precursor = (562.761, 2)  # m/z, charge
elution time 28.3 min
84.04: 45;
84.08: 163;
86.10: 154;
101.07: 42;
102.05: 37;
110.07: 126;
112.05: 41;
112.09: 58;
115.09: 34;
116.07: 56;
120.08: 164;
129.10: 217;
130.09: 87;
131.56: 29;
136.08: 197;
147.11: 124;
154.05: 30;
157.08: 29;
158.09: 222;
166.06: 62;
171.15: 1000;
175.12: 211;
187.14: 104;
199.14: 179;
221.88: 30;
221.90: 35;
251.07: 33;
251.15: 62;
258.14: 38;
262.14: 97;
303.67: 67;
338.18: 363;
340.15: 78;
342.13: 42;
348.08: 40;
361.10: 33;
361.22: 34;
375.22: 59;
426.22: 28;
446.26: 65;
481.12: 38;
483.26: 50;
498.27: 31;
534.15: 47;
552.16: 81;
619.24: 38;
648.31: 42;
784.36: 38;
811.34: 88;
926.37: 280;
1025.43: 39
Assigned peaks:
ion	m/z
immonium K-NH3	84.08
immonium L/I	86.10
y1-H2O+	129.10
y1-NH3+	130.09
y1+	147.11
a2+	171.15
b2+	199.14
internal SM(diox)	251.07
y2+	262.14
y3+	375.22
y4+	446.26
y7+	811.34
y8+	926.37
y9+	1025.43
Assignment: VVDSM(diox)DALDK
Confidence: highly likely, 85%
Modifications: dioxidation on M5 | Calculated mass: 1123.5067 Da | Explained intensity: 49% | Bond coverage: 7 of 9 | From protein: Large ribosomal subunit protein uL29m (MRPL47, Q9HD33) | Protein's organism: Homo sapiens | Residues the ladder does not order: S4-D6

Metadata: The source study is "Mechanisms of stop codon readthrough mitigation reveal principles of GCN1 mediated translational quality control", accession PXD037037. Organisms in this study: Caenorhabditis elegans and Homo sapiens. The protease used was trypsin. Acquisition: HCD on Q Exactive HF.